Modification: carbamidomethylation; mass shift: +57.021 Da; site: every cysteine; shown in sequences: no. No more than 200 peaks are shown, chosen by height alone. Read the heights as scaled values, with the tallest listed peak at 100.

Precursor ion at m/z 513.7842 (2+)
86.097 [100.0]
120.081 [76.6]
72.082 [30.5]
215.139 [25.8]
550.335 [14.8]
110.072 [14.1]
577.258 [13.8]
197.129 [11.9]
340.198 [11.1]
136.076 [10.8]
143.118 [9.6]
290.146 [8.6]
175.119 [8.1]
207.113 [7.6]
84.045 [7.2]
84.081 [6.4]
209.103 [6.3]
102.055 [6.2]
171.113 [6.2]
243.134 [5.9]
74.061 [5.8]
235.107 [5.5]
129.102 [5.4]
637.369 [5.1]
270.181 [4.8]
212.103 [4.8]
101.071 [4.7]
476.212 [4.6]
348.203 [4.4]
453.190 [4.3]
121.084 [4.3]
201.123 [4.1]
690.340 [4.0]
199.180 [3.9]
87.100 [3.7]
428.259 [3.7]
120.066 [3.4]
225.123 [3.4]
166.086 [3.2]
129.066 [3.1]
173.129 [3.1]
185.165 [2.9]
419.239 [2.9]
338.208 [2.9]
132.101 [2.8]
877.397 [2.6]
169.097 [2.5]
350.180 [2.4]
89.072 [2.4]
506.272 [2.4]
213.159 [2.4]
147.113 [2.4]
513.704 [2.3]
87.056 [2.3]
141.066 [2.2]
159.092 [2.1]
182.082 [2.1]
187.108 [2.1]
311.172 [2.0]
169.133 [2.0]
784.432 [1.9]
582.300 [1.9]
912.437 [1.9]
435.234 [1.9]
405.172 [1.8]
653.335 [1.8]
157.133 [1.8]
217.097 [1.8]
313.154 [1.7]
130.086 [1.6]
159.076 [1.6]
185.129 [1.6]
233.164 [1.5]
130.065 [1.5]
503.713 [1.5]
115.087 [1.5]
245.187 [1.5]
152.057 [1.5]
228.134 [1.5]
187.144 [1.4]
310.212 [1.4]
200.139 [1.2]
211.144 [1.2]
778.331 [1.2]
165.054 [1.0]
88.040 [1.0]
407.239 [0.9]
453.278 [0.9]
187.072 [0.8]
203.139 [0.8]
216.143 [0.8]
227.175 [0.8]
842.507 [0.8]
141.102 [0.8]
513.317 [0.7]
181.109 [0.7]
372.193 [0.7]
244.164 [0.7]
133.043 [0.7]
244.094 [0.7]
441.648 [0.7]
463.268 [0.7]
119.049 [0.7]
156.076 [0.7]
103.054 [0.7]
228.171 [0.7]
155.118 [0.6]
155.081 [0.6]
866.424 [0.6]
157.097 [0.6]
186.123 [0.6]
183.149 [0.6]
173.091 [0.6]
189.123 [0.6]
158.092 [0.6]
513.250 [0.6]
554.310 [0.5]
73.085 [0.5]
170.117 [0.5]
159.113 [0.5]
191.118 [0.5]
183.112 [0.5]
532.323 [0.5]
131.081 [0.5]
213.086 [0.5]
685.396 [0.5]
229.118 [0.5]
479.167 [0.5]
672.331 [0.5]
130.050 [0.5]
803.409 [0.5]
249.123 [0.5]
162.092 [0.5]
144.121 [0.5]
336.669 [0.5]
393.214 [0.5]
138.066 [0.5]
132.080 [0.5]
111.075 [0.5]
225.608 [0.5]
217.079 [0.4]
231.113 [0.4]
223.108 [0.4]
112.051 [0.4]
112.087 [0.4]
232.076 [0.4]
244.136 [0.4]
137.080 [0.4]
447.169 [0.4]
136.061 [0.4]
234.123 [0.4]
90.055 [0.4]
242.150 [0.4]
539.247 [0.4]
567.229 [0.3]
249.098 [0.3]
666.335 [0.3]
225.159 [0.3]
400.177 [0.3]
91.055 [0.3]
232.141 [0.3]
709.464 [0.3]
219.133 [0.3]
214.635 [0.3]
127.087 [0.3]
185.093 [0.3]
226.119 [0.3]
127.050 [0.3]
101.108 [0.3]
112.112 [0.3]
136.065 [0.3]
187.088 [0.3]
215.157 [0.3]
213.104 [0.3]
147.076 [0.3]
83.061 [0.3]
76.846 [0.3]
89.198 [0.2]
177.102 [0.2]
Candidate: ELFSPLHAL [60%]
Matched peaks:
  86.097 imm. L/I
  120.081 imm. F
  215.139 a2
  550.335 y5
  110.072 imm. H
  340.198 y3
  207.113 internal FS-CO
  84.045 imm. E-H2O
  209.103 internal HA
  102.055 a1
  243.134 b2
  235.107 internal FS
  637.369 y6
  348.203 internal PLH
  121.084 imm. F 13C
  87.100 imm. L/I 13C
  225.123 b2-H2O
  419.239 internal PLHA
  132.101 y1
  784.432 y7
  435.234 internal SPLH
  217.097 internal FS-H2O
  185.129 y2-H2O
  211.144 internal PL
  453.278 y4
  203.139 y2
  216.143 a2 13C
  181.109 internal HA-CO
  372.193 b3-H2O
  157.097 internal SP-CO
  183.149 internal PL-CO
  111.075 imm. H 13C
  244.136 b2 13C
  185.093 internal SP

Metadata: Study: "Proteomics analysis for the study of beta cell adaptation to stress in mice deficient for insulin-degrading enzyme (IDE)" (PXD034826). Organism(s): Mus musculus. The study asks how deficiency of insulin-degrading enzyme (IDE) affects protein homeostasis and the unfolded protein response in pancreatic beta cells. Islets from three IDE knockout and three wild-type non-obese diabetic (NOD) mice were compared by label-free proteomics, each sample injected three times. Islets (~100 per mouse) lysed in RIPA, ethanol-precipitated, reduced/alkylated (TCEP/CAA), trypsin digested; nanoLC on 50 cm C18 column, 180 min gradient, Q Exactive Plus, top-10 data-dependent HCD, triplicate injections. Conditions of this sample: strain: NOD; material: pancreatic islets. The proteins had been digested by trypsin. Peaks come from MaxQuant's processed lists, in which most multiply charged fragments are given as 1+.